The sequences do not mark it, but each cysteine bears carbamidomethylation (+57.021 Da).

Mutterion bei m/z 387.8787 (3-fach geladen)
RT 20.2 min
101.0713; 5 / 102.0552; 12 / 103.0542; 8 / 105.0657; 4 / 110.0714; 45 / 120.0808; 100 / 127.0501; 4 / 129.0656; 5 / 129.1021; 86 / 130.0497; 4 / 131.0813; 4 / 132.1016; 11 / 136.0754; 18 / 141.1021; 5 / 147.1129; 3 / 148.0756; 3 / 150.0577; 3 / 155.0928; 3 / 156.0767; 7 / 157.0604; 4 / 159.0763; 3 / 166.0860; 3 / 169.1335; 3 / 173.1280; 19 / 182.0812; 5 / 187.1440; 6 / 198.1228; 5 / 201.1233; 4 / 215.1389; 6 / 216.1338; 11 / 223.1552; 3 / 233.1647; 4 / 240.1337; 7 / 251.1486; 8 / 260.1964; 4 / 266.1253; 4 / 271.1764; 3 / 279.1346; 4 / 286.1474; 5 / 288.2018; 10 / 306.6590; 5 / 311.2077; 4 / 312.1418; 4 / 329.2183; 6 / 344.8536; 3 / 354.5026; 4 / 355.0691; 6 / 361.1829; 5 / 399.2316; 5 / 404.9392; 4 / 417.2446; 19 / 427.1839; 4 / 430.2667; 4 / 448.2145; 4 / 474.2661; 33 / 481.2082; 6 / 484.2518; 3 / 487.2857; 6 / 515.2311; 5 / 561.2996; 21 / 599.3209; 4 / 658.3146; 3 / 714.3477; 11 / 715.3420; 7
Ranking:
- SKITGNSGERL (prob. 99%)
Error: -0.6 ppm
Intensity explained: 27%
Backbone bonds with an ion: 9 of 10
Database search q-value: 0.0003
Organism: Homo sapiens
Ion assignments:
132.1016,y1
288.2018,y2
417.2446,y3
474.2661,y4
561.2996,y5
216.1338,b2
329.2183,b3
430.2667,b4
487.2857,b5
271.1764,y2-NH3
399.2316,y3-H2O
658.3146,y6-NH3
714.3477,y7-H2O
715.3420,y7-NH3
198.1228,b2-H2O
311.2077,b3-H2O
102.0552,imm(E)

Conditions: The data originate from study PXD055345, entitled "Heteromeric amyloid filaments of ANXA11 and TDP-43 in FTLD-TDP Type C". Derived from Homo sapiens. Conditions of this sample: material: prefrontal cortex, sarkosyl-insoluble filament extract; clinical group: FTLD-TDP type C; extract: sarkosyl-insoluble, chymotrypsin digest; fraction: 1. Enzyme used for proteolysis: chymotrypsin. The instrument was Q Exactive Plus, and the fragmentation method was HCD.